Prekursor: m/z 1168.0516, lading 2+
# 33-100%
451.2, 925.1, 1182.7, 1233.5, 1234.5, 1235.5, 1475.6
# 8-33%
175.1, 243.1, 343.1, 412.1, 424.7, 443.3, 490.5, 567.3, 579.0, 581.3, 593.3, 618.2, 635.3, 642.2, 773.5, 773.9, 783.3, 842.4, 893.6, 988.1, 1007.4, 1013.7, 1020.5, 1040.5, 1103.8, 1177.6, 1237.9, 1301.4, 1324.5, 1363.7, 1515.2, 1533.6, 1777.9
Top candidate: IEISDTGSGIEPEDQEAIFER
P(correct): 90%
Modified residues: none
Monoisotopic mass: 2334.0863 Da
Bonds covered: 9 of 20
From protein: histidine kinase (Tery_1470, Q115R4)
Species: Trichodesmium erythraeum
Neutral mass: 2334.089 Da
Stretches of unproven order: I1-E2, I3-S4, T6-G9, I10-E11, P12-E13, D14-E16, A17-I18, F19-E20
Ions assigned: y1 at 175.1, b2 at 243.1, b4 at 443.3, y3 at 451.2, y5-17 at 618.2, y5 at 635.3, b9-18 at 842.4, y8 at 1007.4, y10 at 1233.5, y10 M+1 at 1234.5, y12 at 1475.6, y16 at 1777.9

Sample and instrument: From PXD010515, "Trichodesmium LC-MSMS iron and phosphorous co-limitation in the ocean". Species: Trichodesmium erythraeum IMS101. Experimental condition: strain: IMS101. Proteins were cut into peptides with trypsin. Instrument used: Orbitrap Fusion. Low-resolution MS/MS; allow 0.5 m/z on fragment masses.